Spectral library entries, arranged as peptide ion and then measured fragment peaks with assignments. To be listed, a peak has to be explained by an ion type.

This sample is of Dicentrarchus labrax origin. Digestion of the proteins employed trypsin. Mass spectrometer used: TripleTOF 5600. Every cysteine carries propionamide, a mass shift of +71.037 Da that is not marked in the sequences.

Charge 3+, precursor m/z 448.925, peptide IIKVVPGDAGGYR
199.176=20 <a2>
395.201=47 <y3>
396.685=59 <y8^2>
411.762=20 <b8^2>
452.222=100 <y4>
523.258=26 <y5>
553.400=20 <b5>
559.812=20 <y11^2>
638.280=26 <y6>
695.301=39 <y7>
792.350=33 <y8>
822.503=26 <b8>
Assignment confidence: very high, 99%

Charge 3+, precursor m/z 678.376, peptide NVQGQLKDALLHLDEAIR
110.072=18 <imm H>
186.125=45 <a2>
229.120=18 <int. LD>
242.152=18 <int. QL>
342.174=27 <b3>
359.240=21 <y3>
427.234=36 <y7^2>
488.284=57 <y4>
659.370=36 <b12^2>
672.704=22 <precursor-NH3^3>
716.386=82 <y6>
817.970=18 <y14^2>
846.481=82 <y15^2>
853.455=100 <y7>
883.449=26 <b8>
901.989=50 <y16-NH3^2>
910.510=78 <y16^2>
954.502=32 <b9>
966.534=46 <y8>
1079.599=18 <y9>
1150.652=32 <y10>
1180.677=22 <b11>
1265.687=46 <y11>
1393.775=25 <y12>
Assignment confidence: very high, 99%

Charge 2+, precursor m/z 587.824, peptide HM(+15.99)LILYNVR
110.069=11 <imm H>
221.101=8 <b2-CH4SO>
285.100=9 <b2>
511.267=8 <b4>
664.375=11 <y5>
777.460=20 <y6>
973.576=37 <y8-CH4SO>
1000.523=2 <b8>
1174.634=100 <precursor>
Assignment confidence: very high, 99%